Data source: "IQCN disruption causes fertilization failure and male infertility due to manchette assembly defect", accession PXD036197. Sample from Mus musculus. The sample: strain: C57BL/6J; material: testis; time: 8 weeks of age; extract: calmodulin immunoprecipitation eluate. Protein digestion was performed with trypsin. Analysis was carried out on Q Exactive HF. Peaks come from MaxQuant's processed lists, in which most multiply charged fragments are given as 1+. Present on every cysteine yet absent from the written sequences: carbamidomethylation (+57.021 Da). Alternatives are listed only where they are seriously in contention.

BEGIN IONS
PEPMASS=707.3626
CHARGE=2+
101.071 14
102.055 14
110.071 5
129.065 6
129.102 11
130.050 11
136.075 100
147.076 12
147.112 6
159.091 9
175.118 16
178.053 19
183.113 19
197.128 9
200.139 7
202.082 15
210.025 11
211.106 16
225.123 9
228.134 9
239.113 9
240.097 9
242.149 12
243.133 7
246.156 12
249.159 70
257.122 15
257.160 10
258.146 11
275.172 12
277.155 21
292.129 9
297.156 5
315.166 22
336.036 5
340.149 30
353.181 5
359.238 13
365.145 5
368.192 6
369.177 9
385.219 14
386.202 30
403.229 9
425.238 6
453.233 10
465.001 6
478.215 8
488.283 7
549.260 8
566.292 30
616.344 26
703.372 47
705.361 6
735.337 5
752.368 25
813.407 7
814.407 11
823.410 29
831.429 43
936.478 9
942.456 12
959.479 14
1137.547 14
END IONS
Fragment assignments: 101.071: immonium Q; 129.102: y1-H2O; 136.075: immonium Y; 147.112: y1; 159.091: immonium W; 249.159: a2; 257.160: y2-H2O; 258.146: y2-NH3; 275.172: y2; 277.155: b2; 297.156: internal SNL-H2O; 315.166: internal SNL; 365.145: internal YSN; 385.219: y3-H2O; 386.202: y3-NH3; 403.229: y3; 549.260: y4-NH3; 566.292: y4; 735.337: y5-NH3; 752.368: y5; 823.410: y6; 936.478: y7; 1137.547: y9
Possible identities:
1) IYSNLAWYQQK | 99%
PTMs: none
Chemical formula: C67H96N16O18
Precursor error: +1.3 ppm
Matched intensity: 47%
Backbone bonds with an ion: 8 of 10
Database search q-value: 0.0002
Observed mass: 1412.711 Da
Cleavage: one end was not made by the enzyme